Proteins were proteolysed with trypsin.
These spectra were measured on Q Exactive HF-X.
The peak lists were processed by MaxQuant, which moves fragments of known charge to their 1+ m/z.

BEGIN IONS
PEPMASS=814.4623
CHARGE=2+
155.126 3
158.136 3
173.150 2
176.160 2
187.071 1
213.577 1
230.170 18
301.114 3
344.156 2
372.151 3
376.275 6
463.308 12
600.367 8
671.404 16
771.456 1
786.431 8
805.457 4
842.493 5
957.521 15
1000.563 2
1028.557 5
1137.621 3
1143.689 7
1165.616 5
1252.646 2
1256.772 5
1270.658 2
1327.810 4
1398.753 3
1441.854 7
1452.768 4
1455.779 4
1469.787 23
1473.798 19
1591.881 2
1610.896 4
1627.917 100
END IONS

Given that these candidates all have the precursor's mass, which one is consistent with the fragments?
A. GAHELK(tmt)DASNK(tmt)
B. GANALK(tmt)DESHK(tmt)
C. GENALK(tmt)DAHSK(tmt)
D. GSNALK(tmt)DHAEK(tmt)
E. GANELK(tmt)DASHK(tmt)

C. The number of matched b and y ions is 2 for A, 4 for B, 17 for C, 2 for D and 11 for E.

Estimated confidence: confident
Fragment matches: b2 187.071; cleaved tag 230.170; b3 301.114; a4 344.156; b4 372.151; y1 376.275; y2 463.308; y3 600.367; y4 671.404; y5 786.431; p-H2O^2+ 805.457; b6 842.493; b7 957.521; a8 1000.563; b8 1028.557; a9 1137.621; y6 1143.689; b9 1165.616; b10 1252.646; y7 1256.772; y8 1327.810; y9 1441.854; p 1627.917